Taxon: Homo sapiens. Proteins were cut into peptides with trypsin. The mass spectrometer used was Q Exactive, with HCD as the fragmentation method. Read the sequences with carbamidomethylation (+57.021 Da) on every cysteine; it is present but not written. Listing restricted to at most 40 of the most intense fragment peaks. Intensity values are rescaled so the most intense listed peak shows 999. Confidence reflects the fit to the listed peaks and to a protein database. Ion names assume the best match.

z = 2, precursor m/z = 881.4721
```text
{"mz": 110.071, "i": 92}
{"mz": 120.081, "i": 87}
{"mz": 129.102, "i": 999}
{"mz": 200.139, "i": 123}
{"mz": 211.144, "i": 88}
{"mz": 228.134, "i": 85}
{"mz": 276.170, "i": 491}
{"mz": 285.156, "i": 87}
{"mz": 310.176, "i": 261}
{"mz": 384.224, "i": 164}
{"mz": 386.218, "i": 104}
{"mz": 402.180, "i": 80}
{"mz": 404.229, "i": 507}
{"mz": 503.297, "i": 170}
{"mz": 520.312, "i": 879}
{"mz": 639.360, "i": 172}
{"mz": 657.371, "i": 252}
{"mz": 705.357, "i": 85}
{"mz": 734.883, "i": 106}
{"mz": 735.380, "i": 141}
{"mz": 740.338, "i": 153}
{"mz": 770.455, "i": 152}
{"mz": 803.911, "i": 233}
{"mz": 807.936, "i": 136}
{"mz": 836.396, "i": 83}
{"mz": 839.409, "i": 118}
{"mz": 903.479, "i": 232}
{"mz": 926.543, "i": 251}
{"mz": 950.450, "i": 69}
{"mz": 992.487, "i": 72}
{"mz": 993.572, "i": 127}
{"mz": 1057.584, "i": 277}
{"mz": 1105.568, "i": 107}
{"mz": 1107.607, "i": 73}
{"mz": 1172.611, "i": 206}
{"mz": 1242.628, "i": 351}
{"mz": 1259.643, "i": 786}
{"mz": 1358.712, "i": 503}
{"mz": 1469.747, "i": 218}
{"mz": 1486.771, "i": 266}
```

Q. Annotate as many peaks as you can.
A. 110.071 immonium H | 120.081 immonium F | 129.102 y1-H2O | 200.139 int QV-CO | 211.144 int PL | 228.134 int QV | 276.170 b2 | 310.176 y2 | 386.218 b3-H2O | 404.229 b3 | 503.297 b4 | 520.312 y4 | 657.371 y5 | 705.357 b6 | 734.883 y13-H2O²⁺ | 735.380 y13-NH3²⁺ | 770.455 y6 | 807.936 y14²⁺ | 836.396 b7 | 926.543 y8 | 992.487 b9 | 1057.584 y9 | 1105.568 b10 | 1172.611 y10 | 1242.628 b11 | 1259.643 y11 | 1358.712 y12 | 1469.747 y13-NH3 | 1486.771 y13

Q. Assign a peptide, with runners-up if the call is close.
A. FKQVSDMGVIHPLYK
How sure: secure, 99%

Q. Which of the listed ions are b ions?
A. b2, b3, b4, b6, b7, b9, b10 and b11.

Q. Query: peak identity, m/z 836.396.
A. The peak at m/z 836.396 is b7: the first 7 residues (FKQVSDM), charge 1+.

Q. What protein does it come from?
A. Beta-sarcoglycan (SGCB, Q16585), residues 110 to 124.

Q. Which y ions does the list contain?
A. y2, y4, y5, y6, y8, y9, y10, y11, y12, y13 and y14.